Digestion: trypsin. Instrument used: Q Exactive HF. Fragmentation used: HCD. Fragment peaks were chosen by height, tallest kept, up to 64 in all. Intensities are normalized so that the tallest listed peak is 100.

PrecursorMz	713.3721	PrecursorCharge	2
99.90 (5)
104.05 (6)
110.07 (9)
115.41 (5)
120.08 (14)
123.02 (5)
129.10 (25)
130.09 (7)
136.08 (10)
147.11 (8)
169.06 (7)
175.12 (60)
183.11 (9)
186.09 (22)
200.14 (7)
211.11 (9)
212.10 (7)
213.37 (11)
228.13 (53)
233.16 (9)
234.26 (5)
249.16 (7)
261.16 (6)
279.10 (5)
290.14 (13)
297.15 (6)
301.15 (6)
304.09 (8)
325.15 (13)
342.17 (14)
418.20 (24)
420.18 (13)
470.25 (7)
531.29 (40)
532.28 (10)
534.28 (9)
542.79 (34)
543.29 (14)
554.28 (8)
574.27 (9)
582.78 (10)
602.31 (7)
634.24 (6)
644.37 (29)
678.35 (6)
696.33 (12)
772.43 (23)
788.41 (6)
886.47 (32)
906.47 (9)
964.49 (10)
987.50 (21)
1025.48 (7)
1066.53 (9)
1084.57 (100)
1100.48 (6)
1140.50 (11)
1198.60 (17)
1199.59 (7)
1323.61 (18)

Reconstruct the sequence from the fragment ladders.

The precursor, m/z 713.3721 with charge state 2+, has neutral mass 1424.730 Da.

Take water plus a proton (19.018) as the start and read the y series from the C-terminus:
y1 175.12: +156.10 = R
y2 290.14: +115.02 = D
y3 418.20: +128.06 = Q
y4 531.29: +113.09 = L/I
y5 644.37: +113.08 = L/I
y6 772.43: +128.06 = Q
y7 886.47: +114.04 = N
y8 987.50: +101.03 = T
y9 1084.57: +97.07 = P
y10 1198.60: +114.03 = N
Step from the final y ion to the whole peptide (MH+): 227.14 = maybe A + R, or L/I + N, or Q + V; order not shown

b series (read from the N-terminus; start 1.007, a proton):
b2 228.13: +227.12 = maybe A + R, or L/I + N, or Q + V; order not shown
b3 342.17: +114.04 = N

Putting the steps together: [gap 227.12]NPTNQLLQDR. This is not a full sequence. Any L could be I.

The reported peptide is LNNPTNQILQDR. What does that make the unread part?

LN weighs 227.127, for the gap of 227.12.
The peptide's calculated mass is 1424.737 Da.

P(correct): 90%
Annotation:
175.12,y1
200.14,a2
211.11,b2-17
212.10,int. NP
228.13,b2
290.14,y2
325.15,b3-17
342.17,b3
418.20,y3
531.29,y4
534.28,y9-17^2
542.79,y9^2
644.37,y5
772.43,y6
886.47,y7
987.50,y8
1084.57,y9
1198.60,y10